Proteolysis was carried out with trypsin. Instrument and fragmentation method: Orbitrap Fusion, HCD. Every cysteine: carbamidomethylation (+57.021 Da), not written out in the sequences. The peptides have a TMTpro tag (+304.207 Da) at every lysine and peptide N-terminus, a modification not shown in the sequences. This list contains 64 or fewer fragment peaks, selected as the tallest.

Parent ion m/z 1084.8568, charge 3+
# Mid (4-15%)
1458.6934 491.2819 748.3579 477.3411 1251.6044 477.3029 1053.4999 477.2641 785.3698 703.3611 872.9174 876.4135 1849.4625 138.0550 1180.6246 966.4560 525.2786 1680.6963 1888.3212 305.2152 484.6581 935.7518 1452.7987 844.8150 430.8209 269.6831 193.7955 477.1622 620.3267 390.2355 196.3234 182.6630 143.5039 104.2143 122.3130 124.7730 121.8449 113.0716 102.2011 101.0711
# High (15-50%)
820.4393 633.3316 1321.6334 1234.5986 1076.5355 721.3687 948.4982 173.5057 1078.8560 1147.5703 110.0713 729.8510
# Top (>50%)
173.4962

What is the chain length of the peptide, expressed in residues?
It contains 29 residues.

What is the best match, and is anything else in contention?
ADETVQTSDGSISAQHSSASLQDSVNASR
Confidence: secure

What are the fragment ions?
y6	633.3316
y7	748.3579
y8	876.4135
y10	1076.5355
y11	1147.5703
y12	1234.5986
y13	1321.6334
y14	1458.6934
y14++	729.8510
y17++	872.9174
b2	491.2819
b3	620.3267
b4	721.3687
b5	820.4393
b6	948.4982
b9	1251.6044
b18++	1053.4999
y15-NH3++	785.3698
b4-H2O	703.3611
precursor-H2O+++	1078.8560
Imm-Q	101.0711
Imm-H	110.0713
cleaved tag	305.2152

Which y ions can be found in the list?
y6, y7, y8, y10, y11, y12, y13, y14 and y17.

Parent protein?
Cordon-bleu protein-like 1 (Cobll1, Q3UMF0), residues 711 to 739.

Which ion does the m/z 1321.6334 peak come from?
m/z 1321.6334 corresponds to y13, i.e. the last 13 residues (SSASLQDSVNASR), charge 1+.